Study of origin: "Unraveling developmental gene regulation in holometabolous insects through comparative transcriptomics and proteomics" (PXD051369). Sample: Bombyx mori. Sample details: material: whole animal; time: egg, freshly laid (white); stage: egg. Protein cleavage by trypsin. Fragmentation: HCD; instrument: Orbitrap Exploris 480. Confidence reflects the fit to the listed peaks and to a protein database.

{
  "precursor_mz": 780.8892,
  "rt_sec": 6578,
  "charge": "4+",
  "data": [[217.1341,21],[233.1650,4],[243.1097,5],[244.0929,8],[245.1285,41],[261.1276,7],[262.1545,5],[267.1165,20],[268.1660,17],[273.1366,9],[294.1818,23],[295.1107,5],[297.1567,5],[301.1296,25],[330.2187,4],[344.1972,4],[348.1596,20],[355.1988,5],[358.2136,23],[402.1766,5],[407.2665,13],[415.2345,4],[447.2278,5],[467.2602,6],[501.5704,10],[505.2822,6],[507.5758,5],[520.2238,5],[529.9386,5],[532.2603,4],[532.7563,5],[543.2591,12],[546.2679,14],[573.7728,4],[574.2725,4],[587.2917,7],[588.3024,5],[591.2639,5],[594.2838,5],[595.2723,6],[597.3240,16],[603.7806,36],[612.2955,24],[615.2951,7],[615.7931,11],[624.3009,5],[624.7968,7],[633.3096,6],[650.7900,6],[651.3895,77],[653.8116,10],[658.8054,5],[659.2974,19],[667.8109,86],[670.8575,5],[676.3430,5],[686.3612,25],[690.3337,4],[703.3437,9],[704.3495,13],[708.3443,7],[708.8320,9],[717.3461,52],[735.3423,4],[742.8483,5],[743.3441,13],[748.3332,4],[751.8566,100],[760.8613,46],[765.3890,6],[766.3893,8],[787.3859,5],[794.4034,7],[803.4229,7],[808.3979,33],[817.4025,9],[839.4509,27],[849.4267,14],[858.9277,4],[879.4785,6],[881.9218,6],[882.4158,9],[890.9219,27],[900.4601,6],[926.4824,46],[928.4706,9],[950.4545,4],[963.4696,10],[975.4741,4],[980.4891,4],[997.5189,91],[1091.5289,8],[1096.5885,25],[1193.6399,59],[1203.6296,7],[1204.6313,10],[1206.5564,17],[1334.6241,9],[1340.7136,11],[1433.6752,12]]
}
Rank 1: HYTK(cam)VYNQDQVSIM(ox)FPVASGMPFIFK [0.90]
Modified residues: carbamidomethylation on K4 and oxidation on M14 | Chemical formula: C145H214N34O39S2 | Bond coverage: 21 of 25 | Measured neutral mass: 3119.528 Da | Order not fixed by the main ion series: H1-Y2, G20-M21, P22-F23, F25-K26
Fragment annotation:
internal FP-CO 217.1341
internal NQ 243.1097
internal QD 244.0929
internal FP 245.1285
internal IM(ox) 261.1276
internal M(ox)F-CO 267.1165
internal PVA 268.1660
a2 273.1366
y2 294.1818
internal M(ox)F 295.1107
b2 301.1296
internal FPV 344.1972
internal SIM(ox) 348.1596
internal PVAS 355.1988
internal PFI 358.2136
b3 402.1766
y3 407.2665
internal FPVA 415.2345
internal VSIM(ox) 447.2278
internal PFIF 505.2822
b12^3+ 507.5758
internal PVASGM 543.2591
b8^2+ 546.2679
b4 587.2917
b14^3+ 594.2838
b9-NH3^2+ 595.2723
y11^2+ 597.3240
b9^2+ 603.7806
y5 651.3895
b10-H2O^2+ 658.8054
b10-NH3^2+ 659.2974
b10^2+ 667.8109
y12^2+ 670.8575
b5 686.3612
b11-H2O^2+ 708.3443
b11-NH3^2+ 708.8320
b11^2+ 717.3461
b12-H2O^2+ 751.8566
b12^2+ 760.8613
b13-H2O^2+ 808.3979
b13^2+ 817.4025
y7 839.4509
b6 849.4267
b14-H2O^2+ 881.9218
b14-NH3^2+ 882.4158
b14^2+ 890.9219
y8 926.4824
b7 963.4696
y9-NH3 980.4891
y9 997.5189
b8 1091.5289
y10 1096.5885
y11 1193.6399
b9 1206.5564
b10 1334.6241
y12 1340.7136
b11 1433.6752